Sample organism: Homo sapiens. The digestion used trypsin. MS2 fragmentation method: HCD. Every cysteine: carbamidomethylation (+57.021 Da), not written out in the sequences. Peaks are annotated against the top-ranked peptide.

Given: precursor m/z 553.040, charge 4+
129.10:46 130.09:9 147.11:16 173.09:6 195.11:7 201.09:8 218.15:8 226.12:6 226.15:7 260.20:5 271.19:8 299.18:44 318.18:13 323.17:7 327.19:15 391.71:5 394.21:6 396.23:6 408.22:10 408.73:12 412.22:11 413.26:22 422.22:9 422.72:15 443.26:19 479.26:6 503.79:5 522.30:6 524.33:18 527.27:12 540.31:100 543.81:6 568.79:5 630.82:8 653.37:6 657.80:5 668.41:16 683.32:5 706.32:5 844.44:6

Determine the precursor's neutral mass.
It is 2208.131 Da, since (m/z − 1.00728) × 4 gives that value.

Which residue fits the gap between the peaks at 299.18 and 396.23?
The peaks are 97.05 apart, matching proline (P) with residue mass 97.05.

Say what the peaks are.
y_1 +K: 147.11
y_2 +A: 218.15
y_4 +PQ: 443.26
y_5 +P: 540.31
y_6 +K: 668.41
b_3 +RAA: 299.18
b_4 +P: 396.23
b_5 +K: 524.33
b_6 +E: 653.37
b_6++: 327.19
b_7++ +E: 391.71
b_10++ +AEA: 527.27
b_12++ +M[+15.9949]N: 657.80
y_1-H2O: 129.10
y_1-NH3: 130.09
b_6-H2O++: 318.18
b_13-NH3++: 706.32
a_3: 271.19
int(EA-CO): 173.09
int(PP): 195.11
int(EA): 201.09
int(PQ): 226.12
int(PK): 226.15
int(PPQ): 323.17
int(PPQA): 394.21

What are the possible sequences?
RAAPKEEAEAM[+15.9949]NNLKPPQAK (very strong, 99%)

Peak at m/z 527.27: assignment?
You are looking at b_10++ at m/z 527.27, which corresponds to the first 10 residues (RAAPKEEAEA), charge 2+.